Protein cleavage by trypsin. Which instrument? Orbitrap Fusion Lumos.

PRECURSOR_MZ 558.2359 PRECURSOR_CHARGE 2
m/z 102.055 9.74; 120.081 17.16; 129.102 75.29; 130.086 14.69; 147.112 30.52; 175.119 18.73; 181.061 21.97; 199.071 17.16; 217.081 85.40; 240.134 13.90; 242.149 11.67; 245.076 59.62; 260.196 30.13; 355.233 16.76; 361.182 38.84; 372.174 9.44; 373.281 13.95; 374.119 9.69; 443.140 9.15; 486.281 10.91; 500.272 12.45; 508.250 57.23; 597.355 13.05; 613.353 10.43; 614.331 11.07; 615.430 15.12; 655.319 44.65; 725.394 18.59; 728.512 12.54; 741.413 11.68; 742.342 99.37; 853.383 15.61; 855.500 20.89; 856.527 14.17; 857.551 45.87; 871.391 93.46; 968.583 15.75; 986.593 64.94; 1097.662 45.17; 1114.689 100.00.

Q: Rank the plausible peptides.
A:
#1 DEESFFGER, probability 0.99

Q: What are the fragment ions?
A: 102.06 = immonium E, 120.08 = immonium F, 175.12 = y1, 217.08 = a2, 245.08 = b2, 361.18 = y3, 374.12 = b3, 443.14 = b4-H2O, 508.25 = y4, 655.32 = y5, 853.38 = y7-H2O, 871.39 = y7
Likely co-fragmented peptide: KEEILQILK, 2+, precursor 557.35. Ions: 147.11 = y1, 260.20 = y2, 373.28 = y3, 500.27 = b4, 613.35 = b5, 741.41 = b6